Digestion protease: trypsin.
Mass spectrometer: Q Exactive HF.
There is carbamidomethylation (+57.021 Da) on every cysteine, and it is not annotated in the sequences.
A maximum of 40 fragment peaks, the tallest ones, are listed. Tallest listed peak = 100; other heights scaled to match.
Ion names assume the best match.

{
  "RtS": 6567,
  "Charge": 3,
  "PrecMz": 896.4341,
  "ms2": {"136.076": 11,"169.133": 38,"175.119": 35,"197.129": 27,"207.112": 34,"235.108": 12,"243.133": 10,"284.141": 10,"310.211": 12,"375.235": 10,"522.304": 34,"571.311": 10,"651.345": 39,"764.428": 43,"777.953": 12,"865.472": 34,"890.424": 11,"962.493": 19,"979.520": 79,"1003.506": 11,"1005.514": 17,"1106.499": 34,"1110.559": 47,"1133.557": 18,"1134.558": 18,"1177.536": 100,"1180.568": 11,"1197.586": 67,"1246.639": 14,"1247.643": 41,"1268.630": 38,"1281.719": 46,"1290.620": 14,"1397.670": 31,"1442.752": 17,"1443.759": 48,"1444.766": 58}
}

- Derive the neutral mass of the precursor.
  Neutral mass: 2686.280 Da; formula: (m/z − 1.00728) × 3.

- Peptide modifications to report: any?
  No, none to report.

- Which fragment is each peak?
  175.119: y1
207.112: int. FS-CO
235.108: int. FS
243.133: int. IE
375.235: y3
522.304: y4
571.311: b5
651.345: y5
764.428: y6
865.472: y7
890.424: b8
962.493: y8-NH3
979.520: y8
1106.499: b10
1110.559: y9
1177.536: b11
1180.568: y10-NH3
1197.586: y10
1268.630: y11
1290.620: b12
1397.670: y12

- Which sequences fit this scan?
  KLAEEGFDTDAIEASMNTIEFSLR 99%